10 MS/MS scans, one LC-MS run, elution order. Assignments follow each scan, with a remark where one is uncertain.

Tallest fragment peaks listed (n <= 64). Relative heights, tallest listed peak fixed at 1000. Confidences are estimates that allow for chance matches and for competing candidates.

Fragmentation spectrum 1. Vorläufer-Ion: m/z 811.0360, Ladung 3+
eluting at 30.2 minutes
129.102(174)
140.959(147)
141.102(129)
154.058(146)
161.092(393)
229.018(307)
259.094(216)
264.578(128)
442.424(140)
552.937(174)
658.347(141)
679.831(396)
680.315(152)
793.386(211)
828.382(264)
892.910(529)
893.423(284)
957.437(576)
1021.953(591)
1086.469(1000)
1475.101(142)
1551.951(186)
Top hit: unknown
Precursor neutral mass: 2430.086 Da

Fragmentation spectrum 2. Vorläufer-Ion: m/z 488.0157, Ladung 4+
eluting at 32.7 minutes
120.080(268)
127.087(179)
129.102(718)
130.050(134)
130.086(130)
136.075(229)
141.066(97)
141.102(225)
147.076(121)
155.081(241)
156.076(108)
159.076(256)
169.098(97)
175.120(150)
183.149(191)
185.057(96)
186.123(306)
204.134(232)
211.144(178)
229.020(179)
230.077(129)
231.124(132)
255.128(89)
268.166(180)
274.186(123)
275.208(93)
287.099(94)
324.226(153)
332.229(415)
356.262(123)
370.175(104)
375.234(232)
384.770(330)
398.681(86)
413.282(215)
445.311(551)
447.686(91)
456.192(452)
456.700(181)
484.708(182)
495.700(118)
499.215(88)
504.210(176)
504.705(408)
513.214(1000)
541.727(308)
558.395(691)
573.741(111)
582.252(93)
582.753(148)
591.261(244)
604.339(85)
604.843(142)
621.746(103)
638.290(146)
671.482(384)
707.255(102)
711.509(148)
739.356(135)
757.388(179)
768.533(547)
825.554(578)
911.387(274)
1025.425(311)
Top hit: KHNEETGDNVGPLIIKK(cam)
ID confidence: 0.70
Precursor neutral mass: 1948.034 Da
What each peak is: 204.134 y1+ | 332.229 y2+ | 445.311 y3+ | 558.395 y4+ | 671.482 y5+ | 768.533 y6+ | 384.770 y6++ | 825.554 y7+ | 413.282 y7++ | 255.128 b4++ | 638.290 b5+ | 370.175 b6++ | 398.681 b7++ | 911.387 b8+ | 456.192 b8++ | 1025.425 b9+ | 513.214 b9++ | 591.261 b11++ | 186.123 y1-H2O+ | 447.686 b8-NH3++ | 504.210 b9-H2O++ | 504.705 b9-NH3++ | 582.252 b11-H2O++ | 582.753 b11-NH3++ | 127.087 int GP-CO | 141.066 int TG-H2O | 155.081 int GP | 159.076 int TG | 183.149 int PL-CO | 211.144 int PL | 230.077 int DN | 268.166 int GPL | 287.099 int GDN | 324.226 int PLI

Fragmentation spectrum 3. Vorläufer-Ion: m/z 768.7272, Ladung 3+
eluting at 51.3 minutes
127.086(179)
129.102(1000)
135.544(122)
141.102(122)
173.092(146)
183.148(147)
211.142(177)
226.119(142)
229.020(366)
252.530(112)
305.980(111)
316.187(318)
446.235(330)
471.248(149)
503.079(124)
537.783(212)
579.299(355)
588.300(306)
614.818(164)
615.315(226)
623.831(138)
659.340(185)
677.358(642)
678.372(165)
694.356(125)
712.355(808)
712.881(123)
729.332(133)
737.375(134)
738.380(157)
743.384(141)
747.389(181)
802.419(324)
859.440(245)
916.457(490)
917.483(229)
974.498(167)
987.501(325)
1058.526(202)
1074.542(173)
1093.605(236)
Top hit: KPSQD(cam)VPPPATAAAGGPPHPQLN
ID confidence: 0.30
Precursor neutral mass: 2303.160 Da
What each peak is: 471.248 y4+ | 802.419 y7+ | 859.440 y8+ | 916.457 y9+ | 987.501 y10+ | 1058.526 y11+ | 712.355 b6+ | 1074.542 b10+ | 537.783 b10++ | 588.300 b11++ | 623.831 b12++ | 659.340 b13++ | 917.483 b19++ | 694.356 b6-H2O+ | 579.299 b11-H2O++ | 614.818 b12-H2O++ | 615.315 b12-NH3++ | 743.384 b16-NH3++ | 173.092 int AT | 226.119 int PQ

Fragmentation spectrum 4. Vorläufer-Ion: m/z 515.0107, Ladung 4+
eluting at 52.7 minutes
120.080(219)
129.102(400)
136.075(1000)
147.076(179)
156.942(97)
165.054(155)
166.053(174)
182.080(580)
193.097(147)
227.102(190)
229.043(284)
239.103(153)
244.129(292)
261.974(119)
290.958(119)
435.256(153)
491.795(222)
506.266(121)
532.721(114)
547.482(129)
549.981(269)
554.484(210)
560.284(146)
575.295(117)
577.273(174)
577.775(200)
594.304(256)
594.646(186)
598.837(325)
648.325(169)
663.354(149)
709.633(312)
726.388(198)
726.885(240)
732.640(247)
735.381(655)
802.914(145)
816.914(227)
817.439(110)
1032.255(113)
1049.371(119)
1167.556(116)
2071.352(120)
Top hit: KGK(cam)AGRVDLVDESGYVSGY
ID confidence: 0.10
Runners-up: KGKAGRVD(cam)LVDESGYVSGY [0.10]; GKGKAGRVDLVDESGYVSGY [0.10]
Precursor neutral mass: 2056.014 Da
What each peak is for the leading candidate: 182.080 y1+ | 239.103 y2+ | 435.256 b8++ | 491.795 b9++ | 598.837 b11++ | 663.354 b12++ | 735.381 b14++ | 816.914 b15++ | 726.388 b14-H2O++ | 726.885 b14-NH3++ | 244.129 int VSG | 136.075 immonium Y

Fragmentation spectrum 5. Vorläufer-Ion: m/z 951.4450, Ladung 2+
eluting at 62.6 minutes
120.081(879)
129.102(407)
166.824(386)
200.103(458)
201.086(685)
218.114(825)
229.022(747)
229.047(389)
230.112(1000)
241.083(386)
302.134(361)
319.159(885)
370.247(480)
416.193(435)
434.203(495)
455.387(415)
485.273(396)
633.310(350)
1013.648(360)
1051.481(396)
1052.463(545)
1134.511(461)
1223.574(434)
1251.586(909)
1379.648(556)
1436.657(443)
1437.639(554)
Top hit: KAAVN(deam)GYSGSDTVGAGFTQA
ID confidence: 0.85
Elemental formula: C81H124N22O31
Precursor mass error: -2.5 ppm
Precursor neutral mass: 1900.875 Da
What each peak is: 218.114 y2+ | 319.159 y3+ | 370.247 b4+ | 485.273 b5+ | 1051.481 b11+ | 1251.586 b13+ | 1379.648 b15+ | 1436.657 b16+ | 200.103 y2-H2O+ | 201.086 y2-NH3+ | 302.134 y3-NH3+ | 633.310 y7-H2O+ | 1134.511 b12-H2O+ | 230.112 int TQ | 434.203 int GFTQ | 120.081 immonium F

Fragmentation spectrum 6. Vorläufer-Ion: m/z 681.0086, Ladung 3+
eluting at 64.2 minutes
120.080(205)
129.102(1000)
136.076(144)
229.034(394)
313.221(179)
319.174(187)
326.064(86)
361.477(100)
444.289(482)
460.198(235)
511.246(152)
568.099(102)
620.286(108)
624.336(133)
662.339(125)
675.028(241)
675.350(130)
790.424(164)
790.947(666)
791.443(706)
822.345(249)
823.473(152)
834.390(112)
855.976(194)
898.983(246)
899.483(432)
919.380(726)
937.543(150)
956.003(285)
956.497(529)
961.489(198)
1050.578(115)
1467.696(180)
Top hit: KAIPVAQDLNAPSDWDSRG isolated at M+1
ID confidence: 0.90
Elemental formula: C88H138N26O30
Precursor neutral mass: 2040.004 Da (M+1 peak)
What each peak is: 319.174 y3+ | 620.286 y5+ | 822.345 y7+ | 919.380 y8+ | 460.198 y8++ | 313.221 b3+ | 823.473 b8+ | 1050.578 b10+ | 624.336 int PVAQDL

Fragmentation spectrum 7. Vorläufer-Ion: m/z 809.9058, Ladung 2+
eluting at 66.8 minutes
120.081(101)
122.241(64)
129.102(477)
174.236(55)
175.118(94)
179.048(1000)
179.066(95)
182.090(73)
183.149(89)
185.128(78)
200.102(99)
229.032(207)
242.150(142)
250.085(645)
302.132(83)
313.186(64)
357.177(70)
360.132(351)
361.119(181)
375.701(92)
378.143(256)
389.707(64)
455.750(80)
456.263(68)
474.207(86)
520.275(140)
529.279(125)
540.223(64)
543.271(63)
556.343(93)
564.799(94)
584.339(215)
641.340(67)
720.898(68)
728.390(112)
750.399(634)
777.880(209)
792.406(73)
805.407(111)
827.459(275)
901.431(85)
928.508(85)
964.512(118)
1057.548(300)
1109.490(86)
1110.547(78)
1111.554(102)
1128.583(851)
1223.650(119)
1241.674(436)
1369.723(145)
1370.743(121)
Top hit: KVN(deam)QIGSVTEAIQAC(cam)
ID confidence: 0.70
Runners-up: KVNQ(deam)IGSVTEAIQAC(cam) [0.25]
The site of the modification is ambiguous.
Precursor neutral mass: 1617.797 Da
What each peak is for the leading candidate: 179.048 y1+ | 250.085 y2+ | 378.143 y3+ | 584.339 b5+ | 728.390 b7+ | 827.459 b8+ | 928.508 b9+ | 1057.548 b10+ | 529.279 b10++ | 1128.583 b11+ | 564.799 b11++ | 1241.674 b12+ | 1369.723 b13+ | 360.132 y3-H2O+ | 361.119 y3-NH3+ | 455.750 b9-H2O++ | 520.275 b10-H2O++ | 1111.554 b11-NH3+ | 1223.650 b12-H2O+ | 556.343 a5+ | 185.128 int AI | 200.102 int QA | 242.150 int QI | 302.132 int TEA | 313.186 int AIQ | 357.177 int N(deam)QI

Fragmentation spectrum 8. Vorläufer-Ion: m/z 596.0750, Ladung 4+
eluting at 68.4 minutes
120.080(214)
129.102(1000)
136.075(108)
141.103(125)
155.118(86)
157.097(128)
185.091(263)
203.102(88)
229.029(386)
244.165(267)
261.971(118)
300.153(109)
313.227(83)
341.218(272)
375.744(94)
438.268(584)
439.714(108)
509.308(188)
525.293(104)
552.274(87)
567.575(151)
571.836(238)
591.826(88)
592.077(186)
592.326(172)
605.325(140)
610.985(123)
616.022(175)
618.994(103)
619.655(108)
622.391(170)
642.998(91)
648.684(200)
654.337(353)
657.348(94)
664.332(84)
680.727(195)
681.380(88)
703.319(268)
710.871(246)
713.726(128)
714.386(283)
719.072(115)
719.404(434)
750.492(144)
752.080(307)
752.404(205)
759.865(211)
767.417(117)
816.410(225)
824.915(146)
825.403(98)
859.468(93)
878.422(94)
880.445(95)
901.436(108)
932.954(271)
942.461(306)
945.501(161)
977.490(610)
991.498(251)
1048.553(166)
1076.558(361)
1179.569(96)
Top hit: KDIIRQPS(ph)EEEIIKLAPPPK
ID confidence: 0.75
Precursor neutral mass: 2380.271 Da
What each peak is: 244.165 y2+ | 341.218 y3+ | 438.268 y4+ | 509.308 y5+ | 622.391 y6+ | 750.492 y7+ | 375.744 y7++ | 703.319 b11++ | 759.865 b12++ | 816.410 b13++ | 880.445 b14++ | 648.684 b16+++ | 129.102 y1-H2O+ | 525.293 b9-H3PO4++ | 654.337 b11-H3PO4++ | 710.871 b12-H3PO4++ | 767.417 b13-H3PO4++ | 591.826 precursor-NH3++++ | 592.077 precursor-NH3++++ isotope | 592.326 precursor-NH3++++ 2nd isotope

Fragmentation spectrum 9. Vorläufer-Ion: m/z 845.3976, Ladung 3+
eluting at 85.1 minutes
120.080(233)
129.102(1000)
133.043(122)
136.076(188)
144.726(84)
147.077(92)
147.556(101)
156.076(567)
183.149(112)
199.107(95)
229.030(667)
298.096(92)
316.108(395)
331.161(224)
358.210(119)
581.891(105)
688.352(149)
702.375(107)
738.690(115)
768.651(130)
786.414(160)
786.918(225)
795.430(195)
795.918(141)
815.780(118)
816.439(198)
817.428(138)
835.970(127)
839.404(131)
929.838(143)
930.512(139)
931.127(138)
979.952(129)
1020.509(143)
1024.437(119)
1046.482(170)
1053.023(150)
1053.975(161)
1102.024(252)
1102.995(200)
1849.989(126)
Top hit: KSDPFLVFYRSNEDGTFTIC(cam)H isolated at M+1
ID confidence: 0.90
Elemental formula: C114H165N29O35S
Precursor neutral mass: 2533.171 Da (M+1 peak)
What each peak is: 156.076 y1+ | 316.108 y2+ | 979.952 y16++ | 1102.024 y18++ | 331.161 b3+ | 1053.023 b18++ | 298.096 y2-H2O+ | 199.107 b2-NH3+ | 839.404 precursor-NH3+++ | 358.210 int PFL | 120.080 immonium F | 133.043 immonium C(cam) | 136.076 immonium Y

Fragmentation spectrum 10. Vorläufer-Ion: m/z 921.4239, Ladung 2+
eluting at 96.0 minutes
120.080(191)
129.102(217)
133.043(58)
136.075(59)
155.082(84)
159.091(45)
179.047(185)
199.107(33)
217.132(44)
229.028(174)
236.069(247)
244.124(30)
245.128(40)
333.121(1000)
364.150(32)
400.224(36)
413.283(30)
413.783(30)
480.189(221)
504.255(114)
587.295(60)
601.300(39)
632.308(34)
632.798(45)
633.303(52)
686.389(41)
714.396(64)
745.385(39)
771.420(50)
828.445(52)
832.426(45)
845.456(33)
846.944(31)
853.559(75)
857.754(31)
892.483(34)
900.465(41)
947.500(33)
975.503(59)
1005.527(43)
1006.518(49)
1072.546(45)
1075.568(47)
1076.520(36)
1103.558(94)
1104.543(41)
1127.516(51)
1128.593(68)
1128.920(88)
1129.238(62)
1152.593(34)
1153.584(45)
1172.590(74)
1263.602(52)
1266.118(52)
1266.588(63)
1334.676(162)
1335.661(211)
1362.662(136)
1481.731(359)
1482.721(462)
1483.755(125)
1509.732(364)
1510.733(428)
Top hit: RFAEPIGGFQC(cam)VFPGC(cam)
ID confidence: 0.99
Elemental formula: C83H120N22O22S2
Precursor mass error: -3.1 ppm
Precursor neutral mass: 1840.833 Da
Cleavage: one end was not made by the enzyme
What each peak is: 179.047 y1+ | 236.069 y2+ | 333.121 y3+ | 480.189 y4+ | 504.255 b4+ | 601.300 b5+ | 714.396 b6+ | 771.420 b7+ | 828.445 b8+ | 975.503 b9+ | 1103.558 b10+ | 1263.602 b11+ | 632.308 b11++ | 1362.662 b12+ | 1509.732 b13+ | 1075.568 a10+ | 1481.731 a13+ | 155.082 int PG | 217.132 int FP-CO | 245.128 int FP | 120.080 immonium F | 133.043 immonium C(cam) | 1510.733 b13+ isotope

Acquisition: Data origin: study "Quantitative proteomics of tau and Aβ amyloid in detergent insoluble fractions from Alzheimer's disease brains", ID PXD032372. Taxonomy: Homo sapiens. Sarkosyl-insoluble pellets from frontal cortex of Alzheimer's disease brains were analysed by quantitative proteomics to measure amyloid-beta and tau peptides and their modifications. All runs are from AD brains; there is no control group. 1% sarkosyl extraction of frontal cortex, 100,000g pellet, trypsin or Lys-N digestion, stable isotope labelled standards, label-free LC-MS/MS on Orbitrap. Sample conditions: material: frontal cortex; clinical group: Alzheimer's disease. Digested with Lys-N. MS instrument: Orbitrap Eclipse | fragmentation: HCD.